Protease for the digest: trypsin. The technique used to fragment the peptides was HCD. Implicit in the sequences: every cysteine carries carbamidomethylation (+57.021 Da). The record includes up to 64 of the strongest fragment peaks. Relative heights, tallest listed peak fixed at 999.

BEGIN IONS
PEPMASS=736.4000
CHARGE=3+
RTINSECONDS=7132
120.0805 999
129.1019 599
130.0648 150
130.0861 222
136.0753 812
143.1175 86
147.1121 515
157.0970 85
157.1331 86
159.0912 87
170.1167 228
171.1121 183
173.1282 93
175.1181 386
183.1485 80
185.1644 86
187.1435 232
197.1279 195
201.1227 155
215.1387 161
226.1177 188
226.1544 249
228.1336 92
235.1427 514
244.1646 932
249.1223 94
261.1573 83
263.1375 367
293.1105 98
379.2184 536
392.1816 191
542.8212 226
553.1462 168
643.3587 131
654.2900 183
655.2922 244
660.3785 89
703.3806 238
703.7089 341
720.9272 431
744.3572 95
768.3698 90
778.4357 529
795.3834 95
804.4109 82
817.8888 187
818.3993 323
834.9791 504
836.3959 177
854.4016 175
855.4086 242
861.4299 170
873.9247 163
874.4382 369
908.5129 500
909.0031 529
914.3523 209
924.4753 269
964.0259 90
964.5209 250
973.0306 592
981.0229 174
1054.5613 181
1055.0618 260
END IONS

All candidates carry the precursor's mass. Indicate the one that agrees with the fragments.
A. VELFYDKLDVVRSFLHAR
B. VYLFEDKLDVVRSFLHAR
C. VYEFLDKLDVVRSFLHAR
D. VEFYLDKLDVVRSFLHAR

C
Matched b and y ions per candidate: 6 for A, 8 for B, 11 for C and 7 for D.

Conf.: 0.99
Fragment matches: 120.0805 F immonium | 136.0753 Y immonium | 973.0306 y16++ | 778.4357 y13++ | 235.1427 a2 | 834.9791 y14++ | 908.5129 y15++ | 720.9272 y12++ | 175.1181 y1 | 263.1375 b2 | 703.7089 y17+++ iso1 | 1055.0618 y17++ iso1 | 964.5209 y16-NH3++ | 703.3806 y17+++ | 542.8212 y9++ | 392.1816 b3 | 1054.5613 y17++ | 643.3587 y5 | 964.0259 y16-H2O++